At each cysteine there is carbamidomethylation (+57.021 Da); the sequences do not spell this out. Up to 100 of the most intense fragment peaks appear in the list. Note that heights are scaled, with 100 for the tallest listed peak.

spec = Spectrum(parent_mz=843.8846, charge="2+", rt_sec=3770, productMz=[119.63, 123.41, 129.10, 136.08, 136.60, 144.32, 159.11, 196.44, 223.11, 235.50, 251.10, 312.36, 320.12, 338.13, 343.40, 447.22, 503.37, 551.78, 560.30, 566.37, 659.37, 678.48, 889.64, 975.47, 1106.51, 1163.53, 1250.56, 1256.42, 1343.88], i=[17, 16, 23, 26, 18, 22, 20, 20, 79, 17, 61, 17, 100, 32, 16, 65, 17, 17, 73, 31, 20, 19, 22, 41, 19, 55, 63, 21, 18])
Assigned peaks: 447.22 is y4+, 560.30 is y5+, 659.37 is y6+, 975.47 is y9+, 1106.51 is y10+, 1163.53 is y11+, 1250.56 is y12+, 251.10 is b2+, 338.13 is b3+, 129.10 is y1-H2O+, 320.12 is b3-H2O+, 223.11 is a2+, 136.08 is Imm-Y
Possible sequences: {"SYSVSGMDNSVIGNEK": "99%"}
Molecular formula: C69H111N19O28S
Theoretical neutral mass: 1685.7567 Da
Precursor error: -1.2 ppm
Protein match: Keratin, type I cytoskeletal 13-like (LOC115575999, A0A671WD09)
Organism: Sparus aurata
Neutral mass: 1685.755 Da

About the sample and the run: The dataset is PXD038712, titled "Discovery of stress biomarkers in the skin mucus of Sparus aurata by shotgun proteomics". The analysed material came from Sparus aurata. Sample details: material: skin mucus; treatment: hypoxia. Proteolysis: trypsin. Instrument: Q Exactive.